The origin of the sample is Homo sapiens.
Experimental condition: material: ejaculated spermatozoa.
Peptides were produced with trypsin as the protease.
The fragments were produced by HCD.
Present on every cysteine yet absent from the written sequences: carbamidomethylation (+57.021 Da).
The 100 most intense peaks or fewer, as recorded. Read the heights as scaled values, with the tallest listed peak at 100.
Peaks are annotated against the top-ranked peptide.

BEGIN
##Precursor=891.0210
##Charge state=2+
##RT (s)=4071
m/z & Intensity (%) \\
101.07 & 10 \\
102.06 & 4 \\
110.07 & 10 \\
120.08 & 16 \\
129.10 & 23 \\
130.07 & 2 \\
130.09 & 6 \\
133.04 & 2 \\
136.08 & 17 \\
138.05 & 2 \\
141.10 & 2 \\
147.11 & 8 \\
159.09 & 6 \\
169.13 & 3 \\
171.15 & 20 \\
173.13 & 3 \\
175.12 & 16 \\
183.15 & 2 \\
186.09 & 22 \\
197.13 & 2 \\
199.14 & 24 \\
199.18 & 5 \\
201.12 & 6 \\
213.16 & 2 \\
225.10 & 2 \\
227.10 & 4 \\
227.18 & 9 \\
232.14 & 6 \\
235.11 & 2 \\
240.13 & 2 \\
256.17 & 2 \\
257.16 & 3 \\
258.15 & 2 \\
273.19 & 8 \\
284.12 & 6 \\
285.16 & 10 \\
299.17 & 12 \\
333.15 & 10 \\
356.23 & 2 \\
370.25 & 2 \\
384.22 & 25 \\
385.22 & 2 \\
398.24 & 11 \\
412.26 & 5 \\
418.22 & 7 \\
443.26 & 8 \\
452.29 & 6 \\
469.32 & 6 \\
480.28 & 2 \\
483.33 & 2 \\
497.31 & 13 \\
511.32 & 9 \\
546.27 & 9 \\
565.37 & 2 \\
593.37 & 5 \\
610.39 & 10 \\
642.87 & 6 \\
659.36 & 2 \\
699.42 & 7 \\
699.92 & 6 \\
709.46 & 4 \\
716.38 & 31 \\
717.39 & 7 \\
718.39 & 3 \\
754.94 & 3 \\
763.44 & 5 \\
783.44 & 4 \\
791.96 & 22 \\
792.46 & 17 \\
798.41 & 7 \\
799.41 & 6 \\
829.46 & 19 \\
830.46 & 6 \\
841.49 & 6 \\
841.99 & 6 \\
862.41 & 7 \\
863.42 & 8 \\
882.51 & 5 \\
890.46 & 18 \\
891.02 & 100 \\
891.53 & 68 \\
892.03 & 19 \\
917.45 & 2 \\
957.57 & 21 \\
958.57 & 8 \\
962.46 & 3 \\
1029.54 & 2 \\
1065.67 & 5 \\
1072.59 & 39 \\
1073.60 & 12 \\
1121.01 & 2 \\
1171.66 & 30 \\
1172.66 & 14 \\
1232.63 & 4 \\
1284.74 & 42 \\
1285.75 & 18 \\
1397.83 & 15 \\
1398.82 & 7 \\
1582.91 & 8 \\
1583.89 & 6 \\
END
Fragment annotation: y(1) +R 175.12; y(2) +G 232.14; y(3) +W 418.22; y(4) +Q 546.27; y(5) +L 659.36; y(6) +G 716.38; y(7) +L 829.46; y(8) +K 957.57; y(9) +D 1072.59; y(10) +V 1171.66; y(11) +L 1284.74; y(11)^2+ 642.87; y(12) +I 1397.83; y(12)^2+ 699.42; y(13)^2+ +Q 763.44; y(14) +G 1582.91; y(14)^2+ 791.96; y(15)^2+ +V 841.49; b(2) +VV 199.14; b(3) +G 256.17; b(4) +Q 384.22; b(5) +I 497.31; b(6) +L 610.39; b(7) +V 709.46; b(10) +DKL 1065.67; y(13)-17^2+ 754.94; y(14)-17^2+ 783.44; b(5)-17 480.28; b(6)-17 593.37; a(2) 171.15; a(4) 356.23; a(5) 469.32; parent-17^2+ 882.51; parent^2+ 891.02; int(GQ) 186.09; int(IL-28) 199.18; int(LV) 213.16; int(IL) 227.18; int(VGQ) 285.16; int(GQI) 299.17; int(VGQI) 398.24; int(GQIL) 412.26; imm. Q 101.07; imm. W 159.09; b(4) isotope 385.22; y(6) isotope 717.39; y(6) 2nd isotope 718.39; y(14)^2+ isotope 792.46; y(7) isotope 830.46; y(15)^2+ isotope 841.99; parent^2+ isotope 891.53; parent^2+ 2nd isotope 892.03; y(8) isotope 958.57; y(9) isotope 1073.60; y(10) isotope 1172.66; y(11) isotope 1285.75; y(12) isotope 1398.82
Suggested sequence: VVGQILVDKLGLQWGR
Conf.: 0.90
Molecular formula: C82H137N23O21
Theoretical neutral mass: 1780.0359 Da
Matched intensity: 76%
Protein's organism: Homo sapiens
Observed mass: 1780.027 Da
Order not fixed by the main ion series: none